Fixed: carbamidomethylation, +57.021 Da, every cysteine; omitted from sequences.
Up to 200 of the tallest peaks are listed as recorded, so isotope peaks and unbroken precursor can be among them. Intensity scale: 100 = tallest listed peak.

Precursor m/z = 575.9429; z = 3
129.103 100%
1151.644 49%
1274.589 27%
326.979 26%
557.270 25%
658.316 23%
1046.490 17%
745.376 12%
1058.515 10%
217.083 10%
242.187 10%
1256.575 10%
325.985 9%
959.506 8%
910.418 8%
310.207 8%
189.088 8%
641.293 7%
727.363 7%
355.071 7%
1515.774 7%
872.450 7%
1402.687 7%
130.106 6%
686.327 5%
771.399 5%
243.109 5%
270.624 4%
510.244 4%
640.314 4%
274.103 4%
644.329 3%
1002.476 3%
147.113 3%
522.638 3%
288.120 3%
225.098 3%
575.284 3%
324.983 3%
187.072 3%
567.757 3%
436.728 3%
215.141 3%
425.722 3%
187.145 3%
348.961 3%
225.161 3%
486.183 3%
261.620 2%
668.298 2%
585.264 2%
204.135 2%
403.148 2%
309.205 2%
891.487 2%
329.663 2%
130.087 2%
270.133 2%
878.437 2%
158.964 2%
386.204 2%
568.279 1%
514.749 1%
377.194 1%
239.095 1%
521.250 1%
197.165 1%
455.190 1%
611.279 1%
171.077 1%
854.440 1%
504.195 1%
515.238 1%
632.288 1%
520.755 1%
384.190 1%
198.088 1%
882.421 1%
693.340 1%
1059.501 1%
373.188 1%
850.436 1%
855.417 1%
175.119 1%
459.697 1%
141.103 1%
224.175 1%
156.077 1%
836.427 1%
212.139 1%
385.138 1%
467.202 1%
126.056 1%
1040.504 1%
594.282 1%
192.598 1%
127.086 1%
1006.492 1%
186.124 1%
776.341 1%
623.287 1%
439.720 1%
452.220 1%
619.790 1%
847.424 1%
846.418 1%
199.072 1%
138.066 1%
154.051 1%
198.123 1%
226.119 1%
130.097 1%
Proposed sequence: no peptide assigned
Precursor neutral mass: 1724.807 Da

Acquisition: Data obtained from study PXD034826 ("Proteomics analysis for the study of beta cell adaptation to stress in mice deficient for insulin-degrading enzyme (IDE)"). Taxon: Mus musculus. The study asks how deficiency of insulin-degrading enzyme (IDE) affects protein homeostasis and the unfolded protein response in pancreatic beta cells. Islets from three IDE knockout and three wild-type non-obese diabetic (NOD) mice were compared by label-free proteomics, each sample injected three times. Conditions of this sample: strain: NOD; material: pancreatic islets. The digestion used trypsin. Instrument = timsTOF. Note that fragments of known charge are reported as if singly charged.